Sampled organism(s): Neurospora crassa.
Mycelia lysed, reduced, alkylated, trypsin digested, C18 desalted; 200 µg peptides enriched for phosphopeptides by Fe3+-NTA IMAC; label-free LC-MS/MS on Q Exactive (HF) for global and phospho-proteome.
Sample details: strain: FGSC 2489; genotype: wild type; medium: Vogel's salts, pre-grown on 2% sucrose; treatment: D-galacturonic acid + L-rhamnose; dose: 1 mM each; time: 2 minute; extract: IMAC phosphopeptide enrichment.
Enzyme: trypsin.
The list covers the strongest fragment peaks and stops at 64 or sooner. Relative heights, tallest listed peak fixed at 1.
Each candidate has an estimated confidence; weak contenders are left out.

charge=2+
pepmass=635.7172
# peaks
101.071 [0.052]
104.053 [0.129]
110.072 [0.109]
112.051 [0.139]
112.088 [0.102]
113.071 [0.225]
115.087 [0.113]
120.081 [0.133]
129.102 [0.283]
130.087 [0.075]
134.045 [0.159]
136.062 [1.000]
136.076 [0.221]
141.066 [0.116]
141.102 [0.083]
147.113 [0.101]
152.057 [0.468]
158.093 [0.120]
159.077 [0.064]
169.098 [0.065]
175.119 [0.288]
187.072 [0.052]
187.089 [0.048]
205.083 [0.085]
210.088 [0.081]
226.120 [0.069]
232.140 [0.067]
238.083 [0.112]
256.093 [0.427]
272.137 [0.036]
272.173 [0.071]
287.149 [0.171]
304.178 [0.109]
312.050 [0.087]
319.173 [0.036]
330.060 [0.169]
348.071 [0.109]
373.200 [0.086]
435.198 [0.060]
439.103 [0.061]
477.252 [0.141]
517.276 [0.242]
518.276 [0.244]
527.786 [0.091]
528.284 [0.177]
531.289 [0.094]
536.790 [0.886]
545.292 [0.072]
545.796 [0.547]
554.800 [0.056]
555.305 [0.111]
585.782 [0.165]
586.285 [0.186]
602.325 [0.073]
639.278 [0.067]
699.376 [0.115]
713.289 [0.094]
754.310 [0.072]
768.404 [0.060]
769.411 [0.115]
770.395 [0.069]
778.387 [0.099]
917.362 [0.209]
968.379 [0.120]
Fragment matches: y1 at 134.045, y2 at 205.083, y5 at 639.278, y6 at 754.310, y7 at 917.362, y2-H2O at 187.072, b2-H3PO4 at 141.066, b3-H3PO4 at 256.093, b8-H3PO4 at 968.379, R-NH3 immonium at 112.088, Y immonium at 136.076
Ranking:
  S(ph)ADYDRYDAD	0.99
Modified residues: phosphorylation on S1; Intensity explained: 16%; Bonds covered: 5 of 9; Protein: CUE domain-containing protein (NCU11427, A7UXH9); Organism: Neurospora crassa; Observed mass: 1269.420 Da; Specificity: one end was not made by the enzyme